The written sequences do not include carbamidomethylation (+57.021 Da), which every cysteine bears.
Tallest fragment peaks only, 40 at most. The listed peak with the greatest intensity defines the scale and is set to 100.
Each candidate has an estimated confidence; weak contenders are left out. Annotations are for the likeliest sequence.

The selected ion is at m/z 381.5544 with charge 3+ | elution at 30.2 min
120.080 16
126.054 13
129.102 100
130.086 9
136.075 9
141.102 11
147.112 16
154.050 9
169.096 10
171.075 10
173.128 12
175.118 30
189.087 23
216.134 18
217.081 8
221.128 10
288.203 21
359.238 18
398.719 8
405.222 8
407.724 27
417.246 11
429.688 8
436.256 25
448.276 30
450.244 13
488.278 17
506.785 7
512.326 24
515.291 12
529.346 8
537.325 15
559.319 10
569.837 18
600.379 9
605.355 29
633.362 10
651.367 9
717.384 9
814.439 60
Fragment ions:
175.118 y1 +R
288.203 y2 +L
417.246 y3 +E
488.278 y4 +A
559.319 y5 +A
717.384 y7 +GT
814.439 y8 +P
407.724 y8++
515.291 y10++ +SK
398.719 y8-H2O++
173.128 a2
Sequence: LSKPGTAAELR
Match confidence: 0.99
Modifications: none
Elemental formula: C49H87N15O16
Calculated mass: 1141.6455 Da
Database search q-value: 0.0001
Observed mass: 1141.641 Da

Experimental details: The sample was sourced from Cricetulus griseus. The sample: strain: CHO-K1 (monoclonal antibody producing); material: cells; medium: SFM-II; treatment: temperature shift to 31 °C. Digestion of the proteins employed trypsin. Instrument = Orbitrap Eclipse; fragmentation = HCD.